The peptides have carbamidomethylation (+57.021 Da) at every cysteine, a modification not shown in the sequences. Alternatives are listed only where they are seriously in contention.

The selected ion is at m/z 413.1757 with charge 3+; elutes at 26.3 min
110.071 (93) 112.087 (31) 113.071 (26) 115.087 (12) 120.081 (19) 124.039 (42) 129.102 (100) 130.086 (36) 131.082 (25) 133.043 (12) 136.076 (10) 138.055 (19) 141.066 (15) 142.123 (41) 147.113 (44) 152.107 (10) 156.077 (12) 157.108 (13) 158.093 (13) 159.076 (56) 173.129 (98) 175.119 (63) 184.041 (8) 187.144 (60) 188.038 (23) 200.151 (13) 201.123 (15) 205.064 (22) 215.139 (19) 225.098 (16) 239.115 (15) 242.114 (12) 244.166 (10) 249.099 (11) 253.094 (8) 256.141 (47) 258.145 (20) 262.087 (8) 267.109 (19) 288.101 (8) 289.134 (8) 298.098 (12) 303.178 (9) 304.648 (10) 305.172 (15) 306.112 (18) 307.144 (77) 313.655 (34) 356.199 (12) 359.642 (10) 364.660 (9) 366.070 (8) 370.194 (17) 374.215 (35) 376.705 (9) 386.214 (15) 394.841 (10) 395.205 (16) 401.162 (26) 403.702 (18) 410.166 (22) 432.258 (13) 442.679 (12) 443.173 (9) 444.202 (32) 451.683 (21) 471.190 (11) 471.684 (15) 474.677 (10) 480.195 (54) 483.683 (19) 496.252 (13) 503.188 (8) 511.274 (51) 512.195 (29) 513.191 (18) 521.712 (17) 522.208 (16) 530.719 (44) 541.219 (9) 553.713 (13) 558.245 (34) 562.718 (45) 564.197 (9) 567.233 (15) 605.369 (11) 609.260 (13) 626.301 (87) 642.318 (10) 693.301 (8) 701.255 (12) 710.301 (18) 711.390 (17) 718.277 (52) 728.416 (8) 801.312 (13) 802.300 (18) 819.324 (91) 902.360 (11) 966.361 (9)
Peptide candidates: {"ITGM[+15.9949]TCNHCK": "99%"}
Error: +0.3 ppm; Bond coverage: 9 of 9; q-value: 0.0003; Observed mass: 1236.505 Da; Order taken from the database: none
Assignments: y1 (147.113) | y2 (307.144) | y3 (444.202) | y4 (558.245) | y5 (718.277) | y5^2 (359.642) | y6 (819.324) | y6^2 (410.166) | y7 (966.361) | y7^2 (483.683) | y8^2 (512.195) | y9^2 (562.718) | b2 (215.139) | y1-18 (129.102) | y1-17 (130.086) | y2-18 (289.134) | y4-17 (541.219) | y5-17 (701.255) | y6-18 (801.312) | y6-17 (802.300) | y6-18^2 (401.162) | y7-64 (902.360) | y7-64^2 (451.683) | y7-18^2 (474.677) | y8-64^2 (480.195) | y8-18^2 (503.188) | y9-64^2 (530.719) | y9-18^2 (553.713) | a2 (187.144) | a3 (244.166) | internal-TGM[+15.9949]-18 (288.101) | internal-TGM[+15.9949] (306.112) | internal-TCNH (513.191) | immonium H (110.071) | immonium C(cam) (133.043)

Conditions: The digest was prepared with trypsin. Fragment spectra were generated by HCD and measured on Orbitrap Exploris 480.